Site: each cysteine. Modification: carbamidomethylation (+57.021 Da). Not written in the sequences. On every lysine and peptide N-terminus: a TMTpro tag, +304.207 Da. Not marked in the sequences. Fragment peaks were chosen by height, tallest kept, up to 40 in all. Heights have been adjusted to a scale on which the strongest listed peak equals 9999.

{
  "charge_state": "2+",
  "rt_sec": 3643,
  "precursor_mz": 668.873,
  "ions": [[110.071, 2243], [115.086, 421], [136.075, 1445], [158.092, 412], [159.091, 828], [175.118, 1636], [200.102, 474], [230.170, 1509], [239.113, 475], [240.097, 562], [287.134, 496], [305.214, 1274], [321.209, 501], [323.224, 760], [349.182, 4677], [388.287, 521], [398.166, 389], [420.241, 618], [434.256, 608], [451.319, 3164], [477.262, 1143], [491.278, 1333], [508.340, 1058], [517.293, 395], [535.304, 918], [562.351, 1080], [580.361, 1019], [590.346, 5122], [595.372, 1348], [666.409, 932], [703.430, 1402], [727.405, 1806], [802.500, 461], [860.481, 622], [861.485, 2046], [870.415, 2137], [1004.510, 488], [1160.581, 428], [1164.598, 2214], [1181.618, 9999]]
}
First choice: GDLIVADSSR (99%)
PTMs: only the fixed ones
Elemental formula: C50[13C]7H98N14[15N]2O20
Theoretical neutral mass: 1335.7319 Da
Intensity explained: 30%
Cleavages seen: 6 of 9
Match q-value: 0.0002
Taxon: Mus musculus
Fragment assignments: 590.346 [b3], 349.182 [y3], 175.118 [y1], 703.430 [b4], 305.214 [tag ion], 477.262 [b2], 562.351 [a3], 860.481 [y8], 802.500 [b5], 158.092 [y1-NH3]

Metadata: Sample: Mus musculus. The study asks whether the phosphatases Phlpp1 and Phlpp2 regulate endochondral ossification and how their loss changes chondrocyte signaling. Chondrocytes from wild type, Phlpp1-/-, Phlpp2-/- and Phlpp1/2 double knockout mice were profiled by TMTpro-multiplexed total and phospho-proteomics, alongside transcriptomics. enzyme=trypsin. Source instrument: Orbitrap Fusion Lumos.